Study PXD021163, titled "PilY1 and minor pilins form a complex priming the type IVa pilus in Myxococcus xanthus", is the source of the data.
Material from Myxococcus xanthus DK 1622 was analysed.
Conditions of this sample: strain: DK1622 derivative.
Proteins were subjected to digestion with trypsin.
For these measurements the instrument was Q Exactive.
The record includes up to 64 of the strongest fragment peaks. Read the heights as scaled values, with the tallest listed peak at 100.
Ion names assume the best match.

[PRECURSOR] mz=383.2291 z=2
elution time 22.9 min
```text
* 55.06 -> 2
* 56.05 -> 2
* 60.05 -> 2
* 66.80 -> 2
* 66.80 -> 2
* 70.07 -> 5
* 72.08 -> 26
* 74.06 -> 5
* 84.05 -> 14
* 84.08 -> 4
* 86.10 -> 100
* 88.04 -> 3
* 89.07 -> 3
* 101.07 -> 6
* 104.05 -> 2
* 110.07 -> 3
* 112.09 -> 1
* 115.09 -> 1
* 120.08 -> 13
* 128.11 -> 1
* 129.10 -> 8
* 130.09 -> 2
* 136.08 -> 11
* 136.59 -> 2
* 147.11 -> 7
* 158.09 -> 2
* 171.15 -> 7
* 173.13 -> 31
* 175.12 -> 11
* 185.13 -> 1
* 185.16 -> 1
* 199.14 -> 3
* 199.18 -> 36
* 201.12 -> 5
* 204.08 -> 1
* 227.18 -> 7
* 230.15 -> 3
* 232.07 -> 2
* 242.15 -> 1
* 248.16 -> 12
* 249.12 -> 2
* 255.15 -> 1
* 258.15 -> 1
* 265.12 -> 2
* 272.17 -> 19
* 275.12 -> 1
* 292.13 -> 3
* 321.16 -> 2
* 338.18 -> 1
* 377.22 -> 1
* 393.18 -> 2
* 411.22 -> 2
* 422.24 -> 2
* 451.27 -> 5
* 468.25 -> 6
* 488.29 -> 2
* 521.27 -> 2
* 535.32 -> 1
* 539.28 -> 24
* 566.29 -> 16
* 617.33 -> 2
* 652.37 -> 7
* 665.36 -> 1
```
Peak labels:
147.11  y1 +K
248.16  y2 +T
411.22  y3 +Y
468.25  y4 +G
539.28  y5 +A
652.37  y6 +L
227.18  b2 +LL
129.10  y1-H2O
130.09  y1-NH3
230.15  y2-H2O
521.27  y5-H2O
199.18  a2
185.13  int. LA
242.15  int. LAG
265.12  int. YT
292.13  int. AGY
393.18  int. AGYT
74.06  imm T
84.08  imm K-NH3
86.10  imm L/I
136.08  imm Y
Leading candidate: LLAGYTK [99%]
Calculated monoisotopic mass: 764.4432 Da | Mass error: +0.5 ppm | Backbone bonds with an ion: 6 of 6 | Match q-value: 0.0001 | Organism: Myxococcus xanthus | Order not shown by the fragments: none